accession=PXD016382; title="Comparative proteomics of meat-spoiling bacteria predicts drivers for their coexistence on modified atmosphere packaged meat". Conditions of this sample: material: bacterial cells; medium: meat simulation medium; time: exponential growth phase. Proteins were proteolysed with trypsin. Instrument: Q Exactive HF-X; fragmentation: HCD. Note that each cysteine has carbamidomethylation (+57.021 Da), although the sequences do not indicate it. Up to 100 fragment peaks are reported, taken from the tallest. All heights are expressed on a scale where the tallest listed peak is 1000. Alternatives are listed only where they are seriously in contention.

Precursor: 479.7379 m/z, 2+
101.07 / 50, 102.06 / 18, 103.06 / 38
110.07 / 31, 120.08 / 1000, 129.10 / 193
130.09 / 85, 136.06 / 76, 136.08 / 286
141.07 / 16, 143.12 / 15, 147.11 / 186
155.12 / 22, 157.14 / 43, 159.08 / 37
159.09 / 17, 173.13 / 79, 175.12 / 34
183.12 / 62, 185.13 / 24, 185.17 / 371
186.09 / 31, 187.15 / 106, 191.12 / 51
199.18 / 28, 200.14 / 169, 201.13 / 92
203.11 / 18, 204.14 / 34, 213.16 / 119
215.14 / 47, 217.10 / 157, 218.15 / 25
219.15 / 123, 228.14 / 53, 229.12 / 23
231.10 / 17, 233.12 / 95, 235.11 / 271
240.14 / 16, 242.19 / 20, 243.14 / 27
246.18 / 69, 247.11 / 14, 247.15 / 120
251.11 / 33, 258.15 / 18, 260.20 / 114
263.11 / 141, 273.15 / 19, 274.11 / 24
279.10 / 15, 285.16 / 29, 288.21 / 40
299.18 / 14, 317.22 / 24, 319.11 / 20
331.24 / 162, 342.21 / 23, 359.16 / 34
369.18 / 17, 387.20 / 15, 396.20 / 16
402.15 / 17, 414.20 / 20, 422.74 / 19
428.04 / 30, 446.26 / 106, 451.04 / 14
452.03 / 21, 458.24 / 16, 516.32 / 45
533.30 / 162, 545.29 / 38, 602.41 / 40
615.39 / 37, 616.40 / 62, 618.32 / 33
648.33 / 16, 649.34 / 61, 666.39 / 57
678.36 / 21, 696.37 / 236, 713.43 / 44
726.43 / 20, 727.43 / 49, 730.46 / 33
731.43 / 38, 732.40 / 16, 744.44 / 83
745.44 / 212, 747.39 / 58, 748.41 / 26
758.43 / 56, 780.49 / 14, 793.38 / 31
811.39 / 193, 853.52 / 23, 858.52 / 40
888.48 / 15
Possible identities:
#1 FDYSN(+0.98)ALK: 0.99
Modified residues: deamidation on N5 | Matched intensity: 47% | From protein: Glucose-6-phosphate isomerase (pgi, A0A1D2LA04) | Protein positions: 6-13
Matched peaks: immonium F at 120.08; y1-H2O at 129.10; y1-NH3 at 130.09; immonium Y at 136.08; y1 at 147.11; int(AL-CO) at 157.14; int(AL) at 185.13; a2 at 235.11; y2-H2O at 242.19; int(YS) at 251.11; y5-H2O^2+ at 258.15; y2 at 260.20; b2 at 263.11; int(SN(+0.98)A) at 274.11; int(DY) at 279.10; y3 at 331.24; y4 at 446.26; y5 at 533.30; y6-H2O at 678.36; y6 at 696.37; y7-H2O at 793.38; y7 at 811.39